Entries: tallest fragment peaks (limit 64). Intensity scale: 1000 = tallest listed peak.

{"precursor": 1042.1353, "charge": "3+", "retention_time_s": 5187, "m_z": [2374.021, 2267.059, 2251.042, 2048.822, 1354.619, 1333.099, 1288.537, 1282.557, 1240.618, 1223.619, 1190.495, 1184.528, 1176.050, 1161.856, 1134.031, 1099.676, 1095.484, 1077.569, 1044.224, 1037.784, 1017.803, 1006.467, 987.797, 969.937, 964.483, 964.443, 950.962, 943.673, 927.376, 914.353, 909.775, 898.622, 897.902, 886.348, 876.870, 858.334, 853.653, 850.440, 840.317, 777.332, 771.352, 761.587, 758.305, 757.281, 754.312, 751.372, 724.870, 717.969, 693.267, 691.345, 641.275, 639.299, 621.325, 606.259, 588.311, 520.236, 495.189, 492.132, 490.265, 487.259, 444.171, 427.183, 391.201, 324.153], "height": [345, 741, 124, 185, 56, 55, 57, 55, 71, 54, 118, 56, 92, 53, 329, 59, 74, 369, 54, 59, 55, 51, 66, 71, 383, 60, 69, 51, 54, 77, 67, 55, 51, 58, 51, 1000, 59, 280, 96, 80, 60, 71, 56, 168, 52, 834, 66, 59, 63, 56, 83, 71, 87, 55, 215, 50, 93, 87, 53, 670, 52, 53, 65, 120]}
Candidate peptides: {"SM[Oxidation]M[Oxidation]LDFTPPEVSEDC[Carbamidomethyl]LYLNVYTPSQR": "90%"}
PTMs: oxidation on M2, oxidation on M3 and carbamidomethylation on C15; Molecular formula: C135H206N32O47S3; Mass error: -1.1 ppm; Backbone bonds with an ion: 10 of 25; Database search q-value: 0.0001; Observed mass: 3123.384 Da
Peak labels:
| m/z | ion |
|---|---|
| 487.259 | y4 |
| 588.311 | y5 |
| 751.372 | y6 |
| 850.440 | y7 |
| 964.483 | y8 |
| 1077.569 | y9 |
| 1240.618 | y10 |
| 2267.059 | y19 |
| 1134.031 | y19^2 |
| 495.189 | b4 |
| 757.281 | b6 |
| 858.334 | b7 |
| 2374.021 | b20 |
| 1176.050 | y20-NH3^2 |
| 840.317 | b7-H2O |
| 324.153 | PPE internal |
| 490.265 | YLNV internal |
| 639.299 | PPEVSE internal |

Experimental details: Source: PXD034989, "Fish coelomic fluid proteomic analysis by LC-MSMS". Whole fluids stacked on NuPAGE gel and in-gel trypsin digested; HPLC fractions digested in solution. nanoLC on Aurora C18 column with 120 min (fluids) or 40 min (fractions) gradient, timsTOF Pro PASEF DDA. The protein sample was treated with trypsin for digestion. Instrument: timsTOF Pro.